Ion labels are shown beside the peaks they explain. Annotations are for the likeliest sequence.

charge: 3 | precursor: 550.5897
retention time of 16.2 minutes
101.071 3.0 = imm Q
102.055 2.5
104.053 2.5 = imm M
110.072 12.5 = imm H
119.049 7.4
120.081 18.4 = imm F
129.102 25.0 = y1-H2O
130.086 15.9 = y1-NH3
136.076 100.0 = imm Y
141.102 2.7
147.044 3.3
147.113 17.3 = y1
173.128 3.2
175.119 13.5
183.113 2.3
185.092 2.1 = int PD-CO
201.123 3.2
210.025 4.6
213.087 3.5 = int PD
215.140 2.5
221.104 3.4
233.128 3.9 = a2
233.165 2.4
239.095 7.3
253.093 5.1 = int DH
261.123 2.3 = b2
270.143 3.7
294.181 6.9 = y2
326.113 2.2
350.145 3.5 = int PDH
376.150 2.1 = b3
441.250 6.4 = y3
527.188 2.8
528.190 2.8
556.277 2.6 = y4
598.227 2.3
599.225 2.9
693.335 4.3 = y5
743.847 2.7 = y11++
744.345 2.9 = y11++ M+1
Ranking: {"YPDHMK[Carbamidomethyl]QHDFFK": "unlikely", "YPDH[Carbamidomethyl]MKQHDFFK": "unlikely", "YPDHM[Carbamidomethyl]KQHDFFK": "unlikely"}
Neutral mass: 1648.747 Da

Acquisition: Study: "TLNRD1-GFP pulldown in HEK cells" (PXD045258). The sample was taken from Homo sapiens. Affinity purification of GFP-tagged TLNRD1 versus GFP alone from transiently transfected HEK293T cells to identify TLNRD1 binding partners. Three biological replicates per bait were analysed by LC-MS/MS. Sample conditions: strain: HEK293T; material: cell lysate; genotype: transient expression of GFP; treatment: GFP bait (control); medium: DMEM with 10% fetal bovine serum; extract: GFP-Trap pulldown. The protease used was trypsin. Tandem mass spectra were obtained on Orbitrap Fusion Lumos by means of HCD fragmentation.